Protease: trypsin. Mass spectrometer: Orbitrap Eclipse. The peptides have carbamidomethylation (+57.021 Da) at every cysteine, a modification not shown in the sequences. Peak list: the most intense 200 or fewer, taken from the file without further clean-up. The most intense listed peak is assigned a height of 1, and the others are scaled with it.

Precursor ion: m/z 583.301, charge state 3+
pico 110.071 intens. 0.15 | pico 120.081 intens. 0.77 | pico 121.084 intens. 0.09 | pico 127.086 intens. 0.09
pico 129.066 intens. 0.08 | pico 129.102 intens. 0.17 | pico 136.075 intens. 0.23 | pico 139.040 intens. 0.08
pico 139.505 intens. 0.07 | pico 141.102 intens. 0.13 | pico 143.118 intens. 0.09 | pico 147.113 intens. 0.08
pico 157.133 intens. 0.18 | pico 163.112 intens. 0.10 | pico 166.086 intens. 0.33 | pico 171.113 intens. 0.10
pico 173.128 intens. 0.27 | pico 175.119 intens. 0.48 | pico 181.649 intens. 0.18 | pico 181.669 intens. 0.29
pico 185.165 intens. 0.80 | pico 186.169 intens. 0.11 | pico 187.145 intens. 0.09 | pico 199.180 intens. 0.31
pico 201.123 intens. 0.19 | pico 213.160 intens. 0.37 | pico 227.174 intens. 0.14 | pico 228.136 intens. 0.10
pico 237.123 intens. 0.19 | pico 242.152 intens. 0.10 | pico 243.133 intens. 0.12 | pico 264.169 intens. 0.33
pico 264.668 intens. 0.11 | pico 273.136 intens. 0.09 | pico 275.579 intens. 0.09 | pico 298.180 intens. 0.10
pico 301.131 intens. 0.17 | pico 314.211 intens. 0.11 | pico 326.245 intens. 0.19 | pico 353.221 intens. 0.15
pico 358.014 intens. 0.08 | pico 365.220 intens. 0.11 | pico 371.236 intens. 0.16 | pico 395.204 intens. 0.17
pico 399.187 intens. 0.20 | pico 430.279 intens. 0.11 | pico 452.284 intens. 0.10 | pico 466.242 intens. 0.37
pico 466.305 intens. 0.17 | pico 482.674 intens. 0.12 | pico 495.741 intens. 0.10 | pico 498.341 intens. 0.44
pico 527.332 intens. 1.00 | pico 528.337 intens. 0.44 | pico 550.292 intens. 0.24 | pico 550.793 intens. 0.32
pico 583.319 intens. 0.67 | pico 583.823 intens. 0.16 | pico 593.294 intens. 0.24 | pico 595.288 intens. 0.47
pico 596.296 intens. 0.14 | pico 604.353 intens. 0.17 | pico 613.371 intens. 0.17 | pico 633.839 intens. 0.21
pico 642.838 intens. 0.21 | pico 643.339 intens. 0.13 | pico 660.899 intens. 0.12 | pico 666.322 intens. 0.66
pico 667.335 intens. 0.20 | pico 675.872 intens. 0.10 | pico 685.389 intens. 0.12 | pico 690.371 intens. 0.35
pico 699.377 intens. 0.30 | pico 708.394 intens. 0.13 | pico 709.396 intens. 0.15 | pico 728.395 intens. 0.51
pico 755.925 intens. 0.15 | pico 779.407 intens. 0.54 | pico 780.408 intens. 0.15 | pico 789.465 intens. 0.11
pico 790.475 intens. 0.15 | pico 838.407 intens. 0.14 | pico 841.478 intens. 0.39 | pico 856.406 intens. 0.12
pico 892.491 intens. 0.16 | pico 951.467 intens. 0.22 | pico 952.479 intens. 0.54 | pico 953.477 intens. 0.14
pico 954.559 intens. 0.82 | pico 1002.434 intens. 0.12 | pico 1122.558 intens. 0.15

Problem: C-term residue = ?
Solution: Arginine, i.e. R.

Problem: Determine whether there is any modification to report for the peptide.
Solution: None to report.

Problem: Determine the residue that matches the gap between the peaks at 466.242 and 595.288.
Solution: The gap is 129.046, which matches glutamate (E), residue mass 129.043.

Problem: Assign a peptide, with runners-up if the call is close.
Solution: GALSEPATEILAEAGYR
ID confidence: secure, 99%

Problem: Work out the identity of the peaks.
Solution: 175.119 = y1; 395.204 = y3; 466.242 = y4; 595.288 = y5; 666.322 = y6; 779.407 = y7; 892.491 = y8; 129.066 = b2; 242.152 = b3; 856.406 = b9; 399.187 = internal-EPAT; 136.075 = immonium Y; 596.296 = y5 M+1; 780.408 = y7 M+1
Likely co-fragmented peptide: LVLIDDPILR, 2+, precursor 583.86. Ions: 213.160 = b2; 326.245 = b3; 498.341 = y4; 613.371 = y5; 728.395 = y6; 841.478 = y7; 954.559 = y8